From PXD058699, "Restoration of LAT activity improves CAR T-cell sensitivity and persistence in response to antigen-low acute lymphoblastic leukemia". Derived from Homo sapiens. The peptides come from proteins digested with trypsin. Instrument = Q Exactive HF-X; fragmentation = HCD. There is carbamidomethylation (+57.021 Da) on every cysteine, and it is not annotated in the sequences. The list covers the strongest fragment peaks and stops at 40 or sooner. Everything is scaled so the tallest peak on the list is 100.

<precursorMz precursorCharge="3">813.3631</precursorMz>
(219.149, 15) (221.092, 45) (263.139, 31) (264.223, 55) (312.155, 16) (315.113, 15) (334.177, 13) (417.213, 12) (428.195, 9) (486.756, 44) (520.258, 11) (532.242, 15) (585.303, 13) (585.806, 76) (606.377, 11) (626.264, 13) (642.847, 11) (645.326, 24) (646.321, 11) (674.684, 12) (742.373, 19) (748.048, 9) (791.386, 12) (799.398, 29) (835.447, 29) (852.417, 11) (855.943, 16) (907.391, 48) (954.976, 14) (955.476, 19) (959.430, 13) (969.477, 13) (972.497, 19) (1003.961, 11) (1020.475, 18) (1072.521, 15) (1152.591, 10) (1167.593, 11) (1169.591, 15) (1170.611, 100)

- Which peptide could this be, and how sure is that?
  GYLT(+79.97)DLNS(+79.97)MIPTHGGDINDIK(+4.03) (99%)

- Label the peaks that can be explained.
  1170.61 y11; 585.81 y11(2+); 264.22 y2; 221.09 b2; 486.76 y9(2+); 835.45 y8; 799.40 y15-H3PO4(2+); 645.33 b6-H3PO4; 972.50 y9; 742.37 y14-H3PO4(2+); 955.48 y9-NH3; 855.94 y16-H3PO4(2+); 532.24 b5-H3PO4; 334.18 b3; 417.21 b4-H3PO4; 1003.96 y18-H3PO4(2+); 606.38 y5; 1152.59 y11-H2O

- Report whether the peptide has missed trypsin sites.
  It has none.

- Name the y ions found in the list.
  y2, y5, y8, y9 and y11.